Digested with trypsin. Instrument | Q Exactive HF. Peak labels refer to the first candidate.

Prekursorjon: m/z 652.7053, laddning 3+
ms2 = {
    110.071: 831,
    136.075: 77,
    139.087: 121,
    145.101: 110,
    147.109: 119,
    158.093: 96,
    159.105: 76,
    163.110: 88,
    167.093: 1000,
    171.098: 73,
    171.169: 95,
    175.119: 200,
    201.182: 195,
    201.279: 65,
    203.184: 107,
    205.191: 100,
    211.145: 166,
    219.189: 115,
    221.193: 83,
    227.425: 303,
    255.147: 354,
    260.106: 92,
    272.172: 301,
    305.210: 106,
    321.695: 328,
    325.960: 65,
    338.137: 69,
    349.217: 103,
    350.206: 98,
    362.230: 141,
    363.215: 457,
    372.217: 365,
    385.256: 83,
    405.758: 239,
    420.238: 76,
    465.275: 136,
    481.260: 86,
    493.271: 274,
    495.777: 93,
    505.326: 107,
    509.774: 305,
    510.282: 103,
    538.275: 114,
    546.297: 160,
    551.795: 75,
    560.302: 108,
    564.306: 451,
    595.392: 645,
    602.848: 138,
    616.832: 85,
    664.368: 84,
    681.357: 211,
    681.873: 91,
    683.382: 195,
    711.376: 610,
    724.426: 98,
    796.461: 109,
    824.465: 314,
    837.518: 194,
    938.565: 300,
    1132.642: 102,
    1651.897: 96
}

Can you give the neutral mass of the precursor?
Using (m/z − 1.00728) × 3, the mass is 1955.094 Da.

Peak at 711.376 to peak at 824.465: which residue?
Measured gap 113.089 versus residue mass 113.084: a match to leucine or isoleucine (L/I).

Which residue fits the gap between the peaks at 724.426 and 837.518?
The distance between the peaks is 113.092, which fits the residue mass of leucine or isoleucine (L/I), 113.084.

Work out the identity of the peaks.
175.12: y1 +R, 272.17: y2 +P, 385.26: y3 +I, 595.39: y5 +PL, 724.43: y6 +E, 837.52: y7 +L, 938.57: y8 +T, 1132.64: y9 +H[Carbamidomethyl], 362.23: b1 +[iTRAQ8plex]-G, 493.27: b2 +M, 564.31: b3 +A, 711.38: b4 +F, 824.47: b5 +L, 509.77: b6(2+) +H[Carbamidomethyl], 560.30: b7(2+) +T, 616.83: b8(2+) +L, 681.36: b9(2+) +E, 158.09: y1-NH3, 255.15: y2-NH3, 546.30: b3-H2O, 465.28: a2, 683.38: a4, 796.46: a5, 211.15: int PL, 110.07: immonium H, 305.21: whole tag

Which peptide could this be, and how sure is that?
1. [iTRAQ8plex]-GMAFLH[Carbamidomethyl]TLEPLIPR | 90%